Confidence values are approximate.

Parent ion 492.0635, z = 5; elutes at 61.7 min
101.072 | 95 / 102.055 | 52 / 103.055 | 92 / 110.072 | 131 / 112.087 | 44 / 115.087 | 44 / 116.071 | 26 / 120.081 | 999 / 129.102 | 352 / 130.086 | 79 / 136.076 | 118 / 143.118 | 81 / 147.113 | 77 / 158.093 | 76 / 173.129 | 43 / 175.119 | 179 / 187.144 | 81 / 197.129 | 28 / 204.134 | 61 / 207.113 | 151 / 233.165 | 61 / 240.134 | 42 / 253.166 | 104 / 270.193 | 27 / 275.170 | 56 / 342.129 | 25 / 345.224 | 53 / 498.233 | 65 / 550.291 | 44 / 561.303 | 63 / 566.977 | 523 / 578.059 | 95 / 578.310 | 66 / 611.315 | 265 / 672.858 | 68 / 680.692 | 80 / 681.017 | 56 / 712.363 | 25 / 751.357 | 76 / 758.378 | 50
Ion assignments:
y(1)	175.119
y(3)	345.224
y(11)(2+)	672.858
y(14)(3+)	566.977
b(6)	758.378
y(1)-17	158.093
y(2)-18	270.193
a(2)	233.165
internal-PED	342.129
internal-RPED	498.233
imm Q	101.072
imm E	102.055
imm R-17	112.087
imm F	120.081
Suggested sequence: FLRPEDPTRPSRFQQQQGLR
Certainty: 90%
Alternatives: none
Precursor error: -0.9 ppm
Backbone bonds with an ion: 4 of 19
Source protein: Phosphoribosylformylglycinamidine synthase (PFAS, O15067)

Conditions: Origin (species): Homo sapiens. Experimental condition: material: peripheral blood mononuclear cells; treatment: inflammatory stimulation; extract: cytoplasmic protein fraction; method: Q Exactive, shotgun LC-MS/MS. Digested with trypsin. Ion dissociation was performed by HCD.